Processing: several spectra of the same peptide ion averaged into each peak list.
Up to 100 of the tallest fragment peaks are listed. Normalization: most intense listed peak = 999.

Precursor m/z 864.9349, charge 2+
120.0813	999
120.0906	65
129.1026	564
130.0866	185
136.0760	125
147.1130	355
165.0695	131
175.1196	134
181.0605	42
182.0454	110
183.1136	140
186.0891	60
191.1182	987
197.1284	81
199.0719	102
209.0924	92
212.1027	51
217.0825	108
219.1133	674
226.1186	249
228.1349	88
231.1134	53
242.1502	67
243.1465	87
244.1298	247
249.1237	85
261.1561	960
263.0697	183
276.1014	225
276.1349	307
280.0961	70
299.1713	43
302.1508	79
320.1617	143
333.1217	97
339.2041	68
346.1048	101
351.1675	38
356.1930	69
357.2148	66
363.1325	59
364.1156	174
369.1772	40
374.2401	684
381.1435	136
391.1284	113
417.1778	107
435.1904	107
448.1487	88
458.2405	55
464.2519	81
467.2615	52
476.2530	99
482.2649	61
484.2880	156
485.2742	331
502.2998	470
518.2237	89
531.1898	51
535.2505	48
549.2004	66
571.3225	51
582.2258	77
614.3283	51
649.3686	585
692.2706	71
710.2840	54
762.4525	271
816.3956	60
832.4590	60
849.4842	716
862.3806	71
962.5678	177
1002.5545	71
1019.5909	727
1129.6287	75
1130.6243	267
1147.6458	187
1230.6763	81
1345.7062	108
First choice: AFTDM[Oxidation]QGLSLFQLNK - 99%
Modifications: oxidation on M5
Elemental formula: C77H121N19O24S
Order taken from the database: A1-F2
Labelled peaks:
immonium F	120.08
y1-H2O	129.10
y1-NH3	130.09
y1	147.11
internal QG	186.09
a2	191.12
internal TD-H2O	199.07
internal TD	217.08
b2	219.11
internal LN	228.13
internal FT-H2O	231.11
internal QL	242.15
y2-H2O	243.15
y2-NH3	244.13
internal FT	249.12
y2	261.16
internal DM[Oxidation]	263.07
internal M[Oxidation]Q	276.10
internal FQ	276.13
internal QGL	299.17
b3-H2O	302.15
b3	320.16
internal M[Oxidation]QG	333.12
internal TDM[Oxidation]-H2O	346.10
internal QLN	356.19
y3-NH3	357.21
internal TDM[Oxidation]	364.12
y3	374.24
internal DM[Oxidation]Q	391.13
b4-H2O	417.18
b4	435.19
internal DM[Oxidation]QG	448.15
internal SLFQ	476.25
y4-H2O	484.29
y4-NH3	485.27
y4	502.30
b5-CH4SO	518.22
b5	582.23
y5	649.37
b6-H2O	692.27
b6	710.28
y6	762.45
b8-CH4SO	816.40
y7-NH3	832.46
y7	849.48
b8-H2O	862.38
y8	962.57
y9	1019.59
y10-H2O	1129.63
y10-NH3	1130.62
y10	1147.65
y11-CH4SO	1230.68
y12-CH4SO	1345.71

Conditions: Sample source (organism): Escherichia coli. Fragmentation | HCD.